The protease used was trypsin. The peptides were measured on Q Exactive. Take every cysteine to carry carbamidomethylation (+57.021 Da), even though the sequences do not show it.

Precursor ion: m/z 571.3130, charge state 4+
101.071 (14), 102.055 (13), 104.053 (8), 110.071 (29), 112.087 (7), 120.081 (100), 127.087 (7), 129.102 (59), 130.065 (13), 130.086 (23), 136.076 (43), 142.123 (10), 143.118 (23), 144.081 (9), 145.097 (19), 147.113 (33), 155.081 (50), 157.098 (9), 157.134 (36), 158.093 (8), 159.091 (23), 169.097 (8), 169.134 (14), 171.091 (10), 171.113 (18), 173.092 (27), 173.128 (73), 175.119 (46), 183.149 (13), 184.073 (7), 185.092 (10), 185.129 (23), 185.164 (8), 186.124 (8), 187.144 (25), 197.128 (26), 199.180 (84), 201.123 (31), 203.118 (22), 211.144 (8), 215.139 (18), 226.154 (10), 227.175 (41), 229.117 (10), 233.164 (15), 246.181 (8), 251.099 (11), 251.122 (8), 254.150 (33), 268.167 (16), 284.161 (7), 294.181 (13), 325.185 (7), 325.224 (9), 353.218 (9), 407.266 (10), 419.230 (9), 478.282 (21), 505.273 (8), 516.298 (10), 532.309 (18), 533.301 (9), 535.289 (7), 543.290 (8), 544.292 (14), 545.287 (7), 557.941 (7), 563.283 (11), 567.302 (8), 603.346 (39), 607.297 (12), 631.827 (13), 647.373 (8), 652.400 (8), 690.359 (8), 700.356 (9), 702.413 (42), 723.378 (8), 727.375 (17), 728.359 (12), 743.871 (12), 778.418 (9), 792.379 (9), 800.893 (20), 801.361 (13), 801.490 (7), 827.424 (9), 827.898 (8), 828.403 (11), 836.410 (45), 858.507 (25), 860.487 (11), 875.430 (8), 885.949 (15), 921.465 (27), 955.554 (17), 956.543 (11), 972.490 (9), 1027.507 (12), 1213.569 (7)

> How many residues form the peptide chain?
Residues: 20.

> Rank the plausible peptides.
LLLTAVANSHEEVINEAFRR 0.99

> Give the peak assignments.
120.081 (immonium F); 199.180 (a2); 175.119 (y1); 836.410 (y14^2); 227.175 (b2); 110.071 (immonium H); 921.465 (y16^2); 478.282 (y3); 800.893 (y13^2); 885.949 (y15^2); 631.827 (y10^2); 102.055 (immonium E); 743.871 (y12^2); 828.403 (y14-NH3^2 13C); 700.356 (y11^2); 792.379 (y13-NH3^2); 158.093 (y1-NH3); 567.302 (y9^2); 827.898 (y14-NH3^2); 557.941 (y14^3); 112.087 (immonium R-NH3)

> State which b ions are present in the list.
b2.